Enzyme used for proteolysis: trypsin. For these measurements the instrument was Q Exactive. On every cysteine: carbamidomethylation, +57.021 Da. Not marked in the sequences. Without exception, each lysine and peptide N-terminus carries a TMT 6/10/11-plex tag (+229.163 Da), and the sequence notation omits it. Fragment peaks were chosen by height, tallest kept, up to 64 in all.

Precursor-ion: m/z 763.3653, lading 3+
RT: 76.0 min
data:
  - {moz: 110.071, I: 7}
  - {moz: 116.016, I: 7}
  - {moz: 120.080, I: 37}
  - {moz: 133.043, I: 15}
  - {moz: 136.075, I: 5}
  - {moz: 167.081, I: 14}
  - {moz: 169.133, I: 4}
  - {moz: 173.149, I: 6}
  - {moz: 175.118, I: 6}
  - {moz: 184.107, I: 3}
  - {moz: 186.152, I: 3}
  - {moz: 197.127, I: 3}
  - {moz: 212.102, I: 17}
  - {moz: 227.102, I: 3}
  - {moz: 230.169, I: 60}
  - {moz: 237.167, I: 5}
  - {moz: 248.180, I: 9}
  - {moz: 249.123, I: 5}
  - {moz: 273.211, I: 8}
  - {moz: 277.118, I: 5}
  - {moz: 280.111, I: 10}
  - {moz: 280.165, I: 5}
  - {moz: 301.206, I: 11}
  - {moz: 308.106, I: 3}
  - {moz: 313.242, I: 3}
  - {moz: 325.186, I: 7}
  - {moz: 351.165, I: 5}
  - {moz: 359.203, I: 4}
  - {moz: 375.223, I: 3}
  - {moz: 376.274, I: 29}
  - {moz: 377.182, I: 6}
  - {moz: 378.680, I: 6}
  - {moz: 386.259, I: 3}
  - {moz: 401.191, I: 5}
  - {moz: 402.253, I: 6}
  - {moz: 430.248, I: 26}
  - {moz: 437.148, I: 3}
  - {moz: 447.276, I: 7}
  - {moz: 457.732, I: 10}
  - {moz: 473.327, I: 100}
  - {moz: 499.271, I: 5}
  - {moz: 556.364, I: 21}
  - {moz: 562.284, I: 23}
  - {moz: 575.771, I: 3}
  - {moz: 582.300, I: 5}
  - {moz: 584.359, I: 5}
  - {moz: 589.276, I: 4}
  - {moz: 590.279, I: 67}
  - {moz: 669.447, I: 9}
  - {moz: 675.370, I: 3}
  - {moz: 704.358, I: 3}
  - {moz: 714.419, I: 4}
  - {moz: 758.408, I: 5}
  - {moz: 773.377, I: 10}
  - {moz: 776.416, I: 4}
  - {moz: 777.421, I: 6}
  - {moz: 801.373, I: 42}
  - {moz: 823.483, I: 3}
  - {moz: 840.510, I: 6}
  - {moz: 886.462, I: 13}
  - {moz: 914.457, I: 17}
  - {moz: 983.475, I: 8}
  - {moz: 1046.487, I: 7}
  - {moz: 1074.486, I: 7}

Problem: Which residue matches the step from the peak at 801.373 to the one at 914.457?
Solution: Observed difference: 113.084. Matching residue: leucine or isoleucine (L/I). Residue mass: 113.084.

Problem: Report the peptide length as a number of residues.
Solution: Residue count: 15.

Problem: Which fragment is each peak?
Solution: 473.33 y2 | 590.28 b3 | 230.17 tag ion | 801.37 b5 | 120.08 Imm-F | 376.27 y1 | 430.25 b2 | 562.28 a3 | 556.36 y3-H3PO4 | 914.46 b6 | 212.10 internal PN | 133.04 Imm-C(cam) | 886.46 a6 | 301.21 b1 | 773.38 a5 | 280.11 internal CF-CO | 669.45 y4-H3PO4 | 273.21 a1 | 1074.49 b7 | 325.19 internal PNL | 1046.49 a7 | 840.51 y6-H3PO4 | 402.25 a2 | 249.12 internal FE-CO | 277.12 internal FE | 237.17 y2 2+ | 184.11 internal PN-CO | 308.11 internal CF | 437.15 internal CFE

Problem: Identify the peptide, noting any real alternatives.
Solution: AECPNLCFEGNLT[Phospho]PK - 99%

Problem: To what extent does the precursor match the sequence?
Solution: The deviation from the calculated m/z of 763.3667 is -1.9 ppm.

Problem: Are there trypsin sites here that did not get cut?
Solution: No site was missed.